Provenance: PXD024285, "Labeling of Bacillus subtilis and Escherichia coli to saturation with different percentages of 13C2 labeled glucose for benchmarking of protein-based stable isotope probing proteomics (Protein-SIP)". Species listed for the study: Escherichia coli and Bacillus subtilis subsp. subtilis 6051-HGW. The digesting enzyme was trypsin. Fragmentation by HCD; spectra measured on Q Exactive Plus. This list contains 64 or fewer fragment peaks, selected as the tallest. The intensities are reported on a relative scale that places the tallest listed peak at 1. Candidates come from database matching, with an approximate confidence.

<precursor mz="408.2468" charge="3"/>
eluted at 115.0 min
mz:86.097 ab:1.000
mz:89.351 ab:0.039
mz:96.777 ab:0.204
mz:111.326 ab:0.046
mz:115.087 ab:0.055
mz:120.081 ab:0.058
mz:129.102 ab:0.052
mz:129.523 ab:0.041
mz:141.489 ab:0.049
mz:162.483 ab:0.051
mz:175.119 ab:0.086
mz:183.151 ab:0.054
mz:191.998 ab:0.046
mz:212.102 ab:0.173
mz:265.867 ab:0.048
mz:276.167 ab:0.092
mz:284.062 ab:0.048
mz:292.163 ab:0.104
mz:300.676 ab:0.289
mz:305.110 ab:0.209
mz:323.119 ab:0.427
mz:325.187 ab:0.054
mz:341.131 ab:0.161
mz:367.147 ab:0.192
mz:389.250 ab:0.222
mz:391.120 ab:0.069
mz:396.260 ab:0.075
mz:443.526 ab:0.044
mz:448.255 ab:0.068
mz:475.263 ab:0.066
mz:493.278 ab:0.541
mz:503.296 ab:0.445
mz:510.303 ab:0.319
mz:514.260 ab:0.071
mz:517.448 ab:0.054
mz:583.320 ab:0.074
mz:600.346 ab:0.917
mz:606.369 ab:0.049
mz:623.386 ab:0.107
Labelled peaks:
m/z 86.10: immonium L/I
m/z 600.35: y5
m/z 493.28: b5-NH3
m/z 503.30: y4
m/z 510.30: b5
m/z 300.68: y5^2
m/z 389.25: y3
m/z 212.10: internal PN
m/z 623.39: b6
m/z 292.16: y5-NH3^2
m/z 276.17: y2
m/z 175.12: y1
m/z 396.26: b4
m/z 583.32: y5-NH3
m/z 325.19: internal PLN
First choice: KGPLNLPNLTR 99%
Modified residues: none | Molecular formula: C54H95N17O15 | Calculated mass: 1221.7194 Da | Precursor mass error: -0.6 ppm | Share of listed intensity explained: 67% | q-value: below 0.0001 | Protein: Phosphopentomutase (deoB, P0A6K8) | Protein positions: 48-58 | Organism: Escherichia coli